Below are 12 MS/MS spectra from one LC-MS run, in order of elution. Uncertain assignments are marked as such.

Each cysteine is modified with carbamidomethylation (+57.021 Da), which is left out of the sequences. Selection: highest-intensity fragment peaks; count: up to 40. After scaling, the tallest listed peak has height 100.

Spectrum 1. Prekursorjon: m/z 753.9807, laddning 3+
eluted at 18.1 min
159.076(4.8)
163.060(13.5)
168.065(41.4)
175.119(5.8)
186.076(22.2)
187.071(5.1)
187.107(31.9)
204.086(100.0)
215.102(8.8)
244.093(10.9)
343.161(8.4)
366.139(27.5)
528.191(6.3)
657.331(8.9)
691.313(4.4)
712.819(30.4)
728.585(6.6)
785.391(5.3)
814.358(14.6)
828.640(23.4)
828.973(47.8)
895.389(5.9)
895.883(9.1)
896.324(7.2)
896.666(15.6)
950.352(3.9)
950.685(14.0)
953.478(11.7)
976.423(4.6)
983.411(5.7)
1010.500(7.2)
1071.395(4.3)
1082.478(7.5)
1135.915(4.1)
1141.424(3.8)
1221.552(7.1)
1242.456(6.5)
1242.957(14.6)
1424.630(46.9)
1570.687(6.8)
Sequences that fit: {"DAGVVCTN(+1038.38)ETR": "90%"}
Calculated monoisotopic mass: 2258.9207 Da; Error: -0.2 ppm
Peak identities: a2 = 159.076 | oxonium HexNAc-2H2O = 168.065 | y1 = 175.119 | oxonium HexNAc-H2O = 186.076 | b2 = 187.071 | oxonium HexNAc = 204.086 | b3 = 244.093 | b4 = 343.161 | oxonium HexHexNAc = 366.139 | oxonium Hex2HexNAc = 528.191 | Y1++ = 712.819 | Y2++ = 814.358 | Y3++ = 895.389 | Y3++ isotope = 895.883 | Y4++ = 976.423 | Y0 = 1221.552 | Y1 = 1424.630 | Y1+Fuc = 1570.687

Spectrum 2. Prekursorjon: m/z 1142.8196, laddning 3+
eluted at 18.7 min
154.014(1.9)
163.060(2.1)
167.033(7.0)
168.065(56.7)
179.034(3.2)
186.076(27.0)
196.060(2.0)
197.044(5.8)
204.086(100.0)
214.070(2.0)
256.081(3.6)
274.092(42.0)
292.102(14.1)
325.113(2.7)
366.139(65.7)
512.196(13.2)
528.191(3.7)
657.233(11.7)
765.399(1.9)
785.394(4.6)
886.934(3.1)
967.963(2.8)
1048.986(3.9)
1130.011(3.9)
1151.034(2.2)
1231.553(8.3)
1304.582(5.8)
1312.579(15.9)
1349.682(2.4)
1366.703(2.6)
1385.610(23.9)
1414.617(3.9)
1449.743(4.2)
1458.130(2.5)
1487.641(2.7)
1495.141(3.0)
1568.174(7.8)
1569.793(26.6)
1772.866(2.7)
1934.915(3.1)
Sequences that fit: not identified

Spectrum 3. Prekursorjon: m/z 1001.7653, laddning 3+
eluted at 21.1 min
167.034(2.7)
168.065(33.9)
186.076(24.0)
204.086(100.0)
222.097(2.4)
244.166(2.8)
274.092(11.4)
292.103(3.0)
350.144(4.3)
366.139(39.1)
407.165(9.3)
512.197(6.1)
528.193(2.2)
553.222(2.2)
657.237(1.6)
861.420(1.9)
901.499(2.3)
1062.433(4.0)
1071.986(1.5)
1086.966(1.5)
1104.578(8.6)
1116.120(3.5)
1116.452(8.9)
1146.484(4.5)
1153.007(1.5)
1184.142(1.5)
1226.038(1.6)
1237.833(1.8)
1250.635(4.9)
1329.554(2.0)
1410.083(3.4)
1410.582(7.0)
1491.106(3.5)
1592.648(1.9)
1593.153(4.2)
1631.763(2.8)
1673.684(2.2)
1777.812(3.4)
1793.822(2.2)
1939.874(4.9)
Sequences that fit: unidentified

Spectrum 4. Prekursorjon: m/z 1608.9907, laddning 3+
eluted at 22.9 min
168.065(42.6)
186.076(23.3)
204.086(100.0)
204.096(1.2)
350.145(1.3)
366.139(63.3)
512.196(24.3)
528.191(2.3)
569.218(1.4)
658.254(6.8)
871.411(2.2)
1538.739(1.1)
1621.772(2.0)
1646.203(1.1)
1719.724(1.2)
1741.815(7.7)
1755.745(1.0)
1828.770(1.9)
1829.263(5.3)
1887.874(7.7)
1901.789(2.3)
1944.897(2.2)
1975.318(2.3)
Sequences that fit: none found

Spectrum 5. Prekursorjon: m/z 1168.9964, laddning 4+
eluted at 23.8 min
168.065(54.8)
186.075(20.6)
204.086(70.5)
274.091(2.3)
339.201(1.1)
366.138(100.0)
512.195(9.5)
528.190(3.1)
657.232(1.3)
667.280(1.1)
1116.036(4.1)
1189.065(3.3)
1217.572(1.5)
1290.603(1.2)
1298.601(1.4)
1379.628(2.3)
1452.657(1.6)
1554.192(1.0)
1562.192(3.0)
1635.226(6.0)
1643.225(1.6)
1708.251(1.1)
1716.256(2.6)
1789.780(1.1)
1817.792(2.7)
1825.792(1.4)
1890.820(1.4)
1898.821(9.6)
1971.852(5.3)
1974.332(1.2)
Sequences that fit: no reliable match

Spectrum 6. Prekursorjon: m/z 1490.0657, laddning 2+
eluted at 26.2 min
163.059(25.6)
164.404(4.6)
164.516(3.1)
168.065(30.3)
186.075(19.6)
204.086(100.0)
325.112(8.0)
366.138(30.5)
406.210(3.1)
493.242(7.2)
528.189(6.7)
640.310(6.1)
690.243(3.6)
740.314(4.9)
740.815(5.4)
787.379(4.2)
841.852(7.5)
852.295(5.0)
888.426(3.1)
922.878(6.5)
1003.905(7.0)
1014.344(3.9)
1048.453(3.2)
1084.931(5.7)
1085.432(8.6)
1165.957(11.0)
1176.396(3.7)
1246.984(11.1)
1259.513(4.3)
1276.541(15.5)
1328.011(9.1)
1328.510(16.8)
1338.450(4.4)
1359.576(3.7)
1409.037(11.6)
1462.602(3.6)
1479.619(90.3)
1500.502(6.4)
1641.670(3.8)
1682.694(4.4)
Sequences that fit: {"NNCTFFSCVK plus an N-glycan near 1703 Da; its composition is open": "90%"}
Peak identities: oxonium HexNAc-2H2O = 168.065 | oxonium HexNAc-H2O = 186.075 | oxonium HexNAc = 204.086 | oxonium HexHexNAc = 366.138 | y3 = 406.210 | y4 = 493.242 | oxonium Hex2HexNAc = 528.189 | y5 = 640.310 | Y1++ = 740.314 | Y1++ isotope = 740.815 | y6 = 787.379 | Y2++ = 841.852 | y7 = 888.426 | Y3++ = 922.878 | Y4++ = 1003.905 | b8-NH3 = 1014.344 | y8 = 1048.453 | Y5++ = 1084.931 | Y5++ isotope = 1085.432 | Y0 = 1276.541 | Y1 = 1479.619 | Y2 = 1682.694

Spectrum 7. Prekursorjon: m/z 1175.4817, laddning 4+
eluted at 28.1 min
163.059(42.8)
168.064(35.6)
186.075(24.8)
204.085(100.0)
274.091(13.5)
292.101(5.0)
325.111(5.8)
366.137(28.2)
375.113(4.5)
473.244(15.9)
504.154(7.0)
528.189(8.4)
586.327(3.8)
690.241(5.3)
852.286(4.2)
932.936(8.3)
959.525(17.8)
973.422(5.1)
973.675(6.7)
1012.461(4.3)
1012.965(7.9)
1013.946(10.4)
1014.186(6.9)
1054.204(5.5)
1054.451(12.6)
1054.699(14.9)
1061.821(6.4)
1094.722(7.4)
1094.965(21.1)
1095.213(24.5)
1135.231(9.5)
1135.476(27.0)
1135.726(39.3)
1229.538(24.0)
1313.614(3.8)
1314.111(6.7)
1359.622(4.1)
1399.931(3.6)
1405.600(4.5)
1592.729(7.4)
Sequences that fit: no reliable match

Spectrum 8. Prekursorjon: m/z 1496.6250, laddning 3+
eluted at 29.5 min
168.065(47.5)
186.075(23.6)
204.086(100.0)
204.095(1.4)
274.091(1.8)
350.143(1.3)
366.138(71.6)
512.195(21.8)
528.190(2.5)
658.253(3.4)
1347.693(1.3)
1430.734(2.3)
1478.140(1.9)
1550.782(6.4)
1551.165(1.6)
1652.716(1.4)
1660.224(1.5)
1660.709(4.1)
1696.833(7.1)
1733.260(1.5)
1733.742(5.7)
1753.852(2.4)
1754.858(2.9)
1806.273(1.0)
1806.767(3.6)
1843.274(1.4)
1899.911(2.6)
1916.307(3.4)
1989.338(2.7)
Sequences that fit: no reliable match

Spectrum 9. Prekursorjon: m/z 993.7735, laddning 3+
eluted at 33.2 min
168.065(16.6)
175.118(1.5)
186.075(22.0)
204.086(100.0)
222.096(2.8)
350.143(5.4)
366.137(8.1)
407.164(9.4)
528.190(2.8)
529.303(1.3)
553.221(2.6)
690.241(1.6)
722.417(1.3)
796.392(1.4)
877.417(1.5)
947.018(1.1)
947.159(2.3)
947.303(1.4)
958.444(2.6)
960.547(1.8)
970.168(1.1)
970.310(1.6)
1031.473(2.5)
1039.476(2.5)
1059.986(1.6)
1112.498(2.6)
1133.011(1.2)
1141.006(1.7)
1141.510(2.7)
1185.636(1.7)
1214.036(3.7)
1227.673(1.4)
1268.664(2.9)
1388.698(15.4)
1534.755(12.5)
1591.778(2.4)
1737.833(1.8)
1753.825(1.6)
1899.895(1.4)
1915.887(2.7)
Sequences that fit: {"SYNVTSVLFR with an N-glycan of about 1794 Da, composition not settled": "90%"}
Peak identities: oxonium HexNAc-2H2O = 168.065 | y1 = 175.118 | oxonium HexNAc-H2O = 186.075 | oxonium HexNAc = 204.086 | oxonium HexHexNAc = 366.137 | oxonium Hex2HexNAc = 528.190 | y6 = 722.417 | Y2++ = 796.392 | Y3++ = 877.417 | Y4++ = 958.444 | Y5++ = 1039.476 | Y0 = 1185.636 | Y1 = 1388.698 | Y1+Fuc = 1534.755 | Y2 = 1591.778 | Y2+Fuc = 1737.833 | Y3 = 1753.825 | Y4 = 1915.887

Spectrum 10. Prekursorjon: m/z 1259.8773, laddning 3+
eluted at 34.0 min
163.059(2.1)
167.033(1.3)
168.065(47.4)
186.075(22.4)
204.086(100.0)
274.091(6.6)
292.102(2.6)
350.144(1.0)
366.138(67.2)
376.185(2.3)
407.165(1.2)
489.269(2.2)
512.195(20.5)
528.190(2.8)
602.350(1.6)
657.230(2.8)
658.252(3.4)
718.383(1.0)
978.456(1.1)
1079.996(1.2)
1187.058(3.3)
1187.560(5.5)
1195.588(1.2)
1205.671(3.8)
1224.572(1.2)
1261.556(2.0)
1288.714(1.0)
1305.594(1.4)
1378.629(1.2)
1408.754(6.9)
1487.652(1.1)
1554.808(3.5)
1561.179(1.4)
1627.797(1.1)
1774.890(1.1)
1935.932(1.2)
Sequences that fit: {"LDFIILNETK carrying about 2571 Da of N-glycan of unsettled composition, taking the precursor as the M+1 isotope peak": "90%"}
Peak identities: oxonium HexNAc-2H2O = 168.065 | oxonium HexNAc-H2O = 186.075 | oxonium HexNAc = 204.086 | oxonium NeuAc-H2O = 274.091 | oxonium NeuAc = 292.102 | oxonium HexHexNAc = 366.138 | b3 = 376.185 | b4 = 489.269 | oxonium HexHexNAcFuc = 512.195 | oxonium Hex2HexNAc = 528.190 | b5 = 602.350 | oxonium HexHexNAcNeuAc = 657.230 | Y0 = 1205.671 | Y1 = 1408.754 | Y1+Fuc = 1554.808 | Y4 = 1935.932

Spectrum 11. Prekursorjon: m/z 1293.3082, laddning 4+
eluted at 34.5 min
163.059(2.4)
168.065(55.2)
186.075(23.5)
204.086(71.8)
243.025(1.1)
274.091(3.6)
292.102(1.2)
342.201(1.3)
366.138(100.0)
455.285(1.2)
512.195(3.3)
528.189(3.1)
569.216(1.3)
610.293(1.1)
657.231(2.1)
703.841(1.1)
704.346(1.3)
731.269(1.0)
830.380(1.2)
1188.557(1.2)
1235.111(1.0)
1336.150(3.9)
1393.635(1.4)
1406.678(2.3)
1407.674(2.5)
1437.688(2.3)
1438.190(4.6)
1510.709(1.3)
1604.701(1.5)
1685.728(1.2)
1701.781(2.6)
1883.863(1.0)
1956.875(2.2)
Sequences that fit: {"EVLLVVHNESQNLYGYNWYK plus an N-glycan near 2702 Da; its composition is open": "90%"}
Peak identities: oxonium HexNAc-2H2O = 168.065 | oxonium HexNAc-H2O = 186.075 | oxonium HexNAc = 204.086 | b3 = 342.201 | oxonium HexHexNAc = 366.138 | b4 = 455.285 | oxonium HexHexNAcFuc = 512.195 | oxonium Hex2HexNAc = 528.189 | y4 = 610.293 | y6 = 830.380 | Y1++ = 1336.150 | Y2++ = 1437.688 | Y2++ isotope = 1438.190 | Y2+Fuc++ = 1510.709

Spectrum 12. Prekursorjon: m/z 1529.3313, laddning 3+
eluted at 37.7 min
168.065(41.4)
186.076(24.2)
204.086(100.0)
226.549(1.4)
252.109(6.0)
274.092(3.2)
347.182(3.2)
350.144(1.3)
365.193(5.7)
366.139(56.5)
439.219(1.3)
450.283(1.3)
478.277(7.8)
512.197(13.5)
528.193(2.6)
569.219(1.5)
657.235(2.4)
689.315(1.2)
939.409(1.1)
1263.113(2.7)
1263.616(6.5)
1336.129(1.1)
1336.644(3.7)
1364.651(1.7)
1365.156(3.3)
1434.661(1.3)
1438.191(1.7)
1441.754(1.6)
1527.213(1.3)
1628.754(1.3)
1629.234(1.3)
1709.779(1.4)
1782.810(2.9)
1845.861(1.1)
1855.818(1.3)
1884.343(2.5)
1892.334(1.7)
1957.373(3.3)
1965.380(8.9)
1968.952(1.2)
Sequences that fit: {"HNIIPIFAVTNYSYSYYEK with an N-glycan of about 2264 Da, composition not settled": "90%"}
Peak identities: oxonium HexNAc-2H2O = 168.065 | oxonium HexNAc-H2O = 186.076 | oxonium HexNAc = 204.086 | b2 = 252.109 | b3-H2O = 347.182 | b3 = 365.193 | oxonium HexHexNAc = 366.139 | y3 = 439.219 | a4 = 450.283 | b4 = 478.277 | oxonium HexHexNAcFuc = 512.197 | oxonium Hex2HexNAc = 528.193 | y5 = 689.315 | y7 = 939.409 | Y1++ = 1263.113 | Y1++ isotope = 1263.616 | Y2++ = 1364.651 | Y2++ isotope = 1365.156

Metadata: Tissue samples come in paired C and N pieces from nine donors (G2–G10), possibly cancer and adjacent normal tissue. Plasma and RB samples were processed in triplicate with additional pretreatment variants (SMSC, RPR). Proteins were digested with trypsin. The technique used to fragment the peptides was HCD.